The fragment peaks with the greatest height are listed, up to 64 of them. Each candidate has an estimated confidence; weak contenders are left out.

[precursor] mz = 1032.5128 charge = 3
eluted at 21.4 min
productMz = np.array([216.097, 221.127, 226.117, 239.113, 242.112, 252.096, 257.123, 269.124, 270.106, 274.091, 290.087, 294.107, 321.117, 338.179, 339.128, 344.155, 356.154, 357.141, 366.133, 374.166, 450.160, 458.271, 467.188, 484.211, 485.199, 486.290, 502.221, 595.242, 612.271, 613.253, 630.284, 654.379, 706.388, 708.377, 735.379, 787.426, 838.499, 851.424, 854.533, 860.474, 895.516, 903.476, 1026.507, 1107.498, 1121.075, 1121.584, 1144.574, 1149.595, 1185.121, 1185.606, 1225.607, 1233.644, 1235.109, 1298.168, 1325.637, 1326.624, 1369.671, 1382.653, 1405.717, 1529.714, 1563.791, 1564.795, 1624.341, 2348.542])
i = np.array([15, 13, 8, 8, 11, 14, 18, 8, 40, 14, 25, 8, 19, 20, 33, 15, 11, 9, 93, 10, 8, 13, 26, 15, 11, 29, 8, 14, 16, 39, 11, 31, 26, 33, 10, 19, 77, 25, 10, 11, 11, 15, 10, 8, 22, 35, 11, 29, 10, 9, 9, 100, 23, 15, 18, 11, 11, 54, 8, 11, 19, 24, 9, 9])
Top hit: (cam)-QTSQQPAGPPAQQRPPPQGGPPQPGPGPQR
Certainty: very low
Measured neutral mass: 3094.517 Da
What each peak is: {"y7": 708.377, "y12": 1144.574, "y14": 1369.671, "y16": 1563.791, "y22^2+": 1121.075, "y23^2+": 1149.595, "y24^2+": 1185.121, "y25^2+": 1233.644, "b3": 374.166, "b4": 502.221, "b5": 630.284, "b2-H2O": 269.124, "b2-NH3": 270.106, "b3-H2O": 356.154, "b3-NH3": 357.141, "b4-H2O": 484.211, "b4-NH3": 485.199, "b5-H2O": 612.271, "b5-NH3": 613.253, "b23-H2O^2+": 1185.606, "p-H2O^3+": 1026.507, "internal PAG": 226.117, "internal SQQ": 344.155, "y22^2+ isotope": 1121.584, "y16 isotope": 1564.795}

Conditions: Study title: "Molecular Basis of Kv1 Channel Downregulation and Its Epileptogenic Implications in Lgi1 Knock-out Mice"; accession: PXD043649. The biological material was derived from Mus musculus. The sample: extract: anti-Kv1.2 immunoprecipitate (CHAPS-solubilised). For digestion, trypsin was used. Which instrument? Q Exactive.